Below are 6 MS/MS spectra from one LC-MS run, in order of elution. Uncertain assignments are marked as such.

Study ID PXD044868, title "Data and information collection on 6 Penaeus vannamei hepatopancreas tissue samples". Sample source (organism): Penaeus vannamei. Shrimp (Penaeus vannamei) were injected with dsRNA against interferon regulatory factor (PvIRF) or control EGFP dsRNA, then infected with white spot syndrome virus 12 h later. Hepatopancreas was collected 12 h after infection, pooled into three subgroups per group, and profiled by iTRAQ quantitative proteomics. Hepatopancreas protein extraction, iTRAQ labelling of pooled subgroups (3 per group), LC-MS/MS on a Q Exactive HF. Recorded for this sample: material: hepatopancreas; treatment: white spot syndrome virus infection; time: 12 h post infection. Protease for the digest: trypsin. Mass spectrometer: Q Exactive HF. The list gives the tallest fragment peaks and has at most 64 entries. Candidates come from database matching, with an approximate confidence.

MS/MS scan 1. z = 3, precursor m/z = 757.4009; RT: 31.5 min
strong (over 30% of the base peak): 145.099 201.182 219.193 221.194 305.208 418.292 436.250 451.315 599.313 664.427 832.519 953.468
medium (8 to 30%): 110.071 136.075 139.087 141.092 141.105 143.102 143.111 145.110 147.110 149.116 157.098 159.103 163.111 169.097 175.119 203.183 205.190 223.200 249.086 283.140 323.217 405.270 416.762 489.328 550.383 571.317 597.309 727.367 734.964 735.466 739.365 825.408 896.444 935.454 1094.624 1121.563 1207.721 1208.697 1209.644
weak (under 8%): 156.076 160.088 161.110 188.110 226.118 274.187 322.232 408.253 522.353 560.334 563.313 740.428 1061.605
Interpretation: [iTRAQ8plex]-MYPEAGPASNNPANVK[iTRAQ8plex] with an M+2 precursor
How sure: fair, 75%
Alternative assignments: [iTRAQ8plex]-MYPEAGPASNN[Deamidated]PANVK[iTRAQ8plex] with an M+1 precursor [speculative, 10%]; [iTRAQ8plex]-MYPEAGPASN[Deamidated]NPANVK[iTRAQ8plex] with an M+1 precursor [speculative, 10%]
Marked peaks (best match):
451.315  y1
550.383  y2
664.427  y3
735.466  y4
832.519  y5
416.762  y5 2+
436.250  b1
599.313  b2
825.408  b4
896.444  b5
953.468  b6
1121.563  b8
935.454  b6-H2O
408.253  a1
571.317  a2
226.118  int. AGP
283.140  int. NPA
136.075  imm Y

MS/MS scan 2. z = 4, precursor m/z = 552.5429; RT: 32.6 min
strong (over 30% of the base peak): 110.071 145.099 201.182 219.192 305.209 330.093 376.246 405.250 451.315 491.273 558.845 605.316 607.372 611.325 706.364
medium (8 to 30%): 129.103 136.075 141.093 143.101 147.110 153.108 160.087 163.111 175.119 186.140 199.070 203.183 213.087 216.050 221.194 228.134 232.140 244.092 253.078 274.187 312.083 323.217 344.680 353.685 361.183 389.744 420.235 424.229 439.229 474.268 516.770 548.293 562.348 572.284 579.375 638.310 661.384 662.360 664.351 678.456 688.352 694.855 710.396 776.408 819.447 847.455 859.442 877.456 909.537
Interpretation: [iTRAQ8plex]-AN[Deamidated]NTLLNEGQHVHLEGR
How sure: good, 95%
Alternative assignments: -
Marked peaks:
175.119  y1
232.140  y2
361.183  y3
474.268  y4
611.325  y5
710.396  y6
847.455  y7
424.229  y7 2+
516.770  y9 2+
638.310  y11 2+
694.855  y12 2+
376.246  b1
491.273  b2
605.316  b3
706.364  b4
819.447  b5
572.284  y10-H2O 2+
688.352  b4-H2O
548.293  precursor-NH3 4+
110.071  imm H

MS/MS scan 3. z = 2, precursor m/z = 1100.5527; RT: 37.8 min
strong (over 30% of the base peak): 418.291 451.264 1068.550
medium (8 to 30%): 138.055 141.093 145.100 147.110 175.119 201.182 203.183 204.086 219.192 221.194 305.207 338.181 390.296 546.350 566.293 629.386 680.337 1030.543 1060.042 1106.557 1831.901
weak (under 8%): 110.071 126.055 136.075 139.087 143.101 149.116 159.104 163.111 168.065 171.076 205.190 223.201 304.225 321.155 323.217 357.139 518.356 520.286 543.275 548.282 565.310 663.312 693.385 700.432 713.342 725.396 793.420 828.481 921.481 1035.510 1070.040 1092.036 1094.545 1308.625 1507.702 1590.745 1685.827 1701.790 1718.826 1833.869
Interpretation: [iTRAQ8plex]-LQM[Oxidation]AQSDANQINN[Deamidated]LYR
How sure: good, 90%
Alternative assignments: [iTRAQ8plex]-LQM[Oxidation]AQSDANQIN[Deamidated]NLYR [speculative, 10%]
Marked peaks (best match):
175.119  y1
338.181  y2
451.264  y3
566.293  y4
680.337  y5
793.420  y6
921.481  y7
1035.510  y8
1106.557  y9
1308.625  y11
1507.702  y13
418.291  b1
546.350  b2
693.385  b3
1094.545  b7
321.155  y2-NH3
548.282  y4-H2O
663.312  y5-NH3
1590.745  y14-CH4SO
700.432  b4-CH4SO
828.481  b5-CH4SO
1030.543  b7-CH4SO
1685.827  b13-CH4SO
390.296  a1
518.356  a2
1068.550  precursor-CH4SO 2+
1092.036  precursor-NH3 2+
136.075  imm Y

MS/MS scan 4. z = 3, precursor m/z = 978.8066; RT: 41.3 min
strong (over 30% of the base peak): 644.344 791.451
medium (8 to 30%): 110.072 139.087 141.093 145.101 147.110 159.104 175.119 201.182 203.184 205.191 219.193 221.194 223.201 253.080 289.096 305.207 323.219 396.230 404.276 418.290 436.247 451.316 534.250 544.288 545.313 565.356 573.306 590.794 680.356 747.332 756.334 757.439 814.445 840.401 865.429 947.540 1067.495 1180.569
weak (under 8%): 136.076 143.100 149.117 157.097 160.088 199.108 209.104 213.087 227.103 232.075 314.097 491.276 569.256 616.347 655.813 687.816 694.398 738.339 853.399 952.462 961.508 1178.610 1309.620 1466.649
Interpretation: [iTRAQ8plex]-DAYGQNDIEDSMIC[Carbamidomethyl]AGVPEGGK[iTRAQ8plex]
How sure: good, 90%
Alternative assignments: -
Marked peaks:
451.316  y1
565.356  y3
694.398  y4
791.451  y5
396.230  y5 2+
947.540  y7
1178.610  y9
491.276  b2
289.096  int. C[Carbamidomethyl]AG
136.076  imm Y

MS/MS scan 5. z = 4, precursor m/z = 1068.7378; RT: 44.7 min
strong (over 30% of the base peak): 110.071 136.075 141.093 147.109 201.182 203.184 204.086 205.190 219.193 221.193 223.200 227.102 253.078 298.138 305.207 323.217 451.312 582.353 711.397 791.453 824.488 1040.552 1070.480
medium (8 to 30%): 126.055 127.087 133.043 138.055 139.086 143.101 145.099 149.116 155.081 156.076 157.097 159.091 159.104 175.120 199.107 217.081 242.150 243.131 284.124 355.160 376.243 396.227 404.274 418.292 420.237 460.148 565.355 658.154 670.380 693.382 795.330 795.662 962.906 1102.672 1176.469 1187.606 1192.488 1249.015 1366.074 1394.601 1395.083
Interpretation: [iTRAQ8plex]-N[Deamidated]WGHHWNENGASDNPC[Carbamidomethyl]SDIYAGPEAFSEIEMK[iTRAQ8plex]
How sure: fair, 80%
Alternative assignments: [iTRAQ8plex]-NWGHHWNEN[Deamidated]GASDNPC[Carbamidomethyl]SDIYAGPEAFSEIEMK[iTRAQ8plex] [speculative, 5%]
Marked peaks (best match):
451.312  y1
582.353  y2
711.397  y3
824.488  y4
1040.552  y6
1187.606  y7
420.237  b1
962.906  b14 2+
1192.488  b18 2+
795.330  b18 3+
1249.015  b19 2+
1366.074  b21 2+
1394.601  b22 2+
693.382  y3-H2O
284.124  int. GPE
298.138  int. PEA
355.160  int. AGPE
460.148  int. PC[Carbamidomethyl]SD
110.071  imm H
133.043  imm C(cam)
136.075  imm Y
159.091  imm W
795.662  b18 3+ 13C

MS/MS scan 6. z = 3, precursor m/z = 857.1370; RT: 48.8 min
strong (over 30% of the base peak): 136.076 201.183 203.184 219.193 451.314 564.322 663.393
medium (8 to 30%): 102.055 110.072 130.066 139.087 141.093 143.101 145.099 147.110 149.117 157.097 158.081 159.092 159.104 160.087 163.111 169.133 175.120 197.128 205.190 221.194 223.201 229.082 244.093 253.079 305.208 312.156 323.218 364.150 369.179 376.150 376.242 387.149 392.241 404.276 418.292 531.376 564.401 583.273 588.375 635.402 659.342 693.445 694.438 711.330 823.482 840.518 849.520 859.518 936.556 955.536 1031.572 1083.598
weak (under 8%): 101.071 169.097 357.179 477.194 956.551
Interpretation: [iTRAQ8plex]-STAVPVN[Deamidated]GVDQLQDFELK[iTRAQ8plex]
How sure: good, 95%
Alternative assignments: -
Marked peaks:
451.314  y1
564.401  y2
693.445  y3
840.518  y4
955.536  y5
1083.598  y6
392.241  b1
564.322  b3
663.393  b4
859.518  b6
1031.572  b8
823.482  y4-NH3
956.551  b7-H2O
635.402  a4
312.156  int. PVN[Deamidated]
357.179  int. DQL
369.179  int. PVN[Deamidated]G
387.149  int. N[Deamidated]GVD
583.273  int. PVN[Deamidated]GVD
101.071  imm Q
102.055  imm E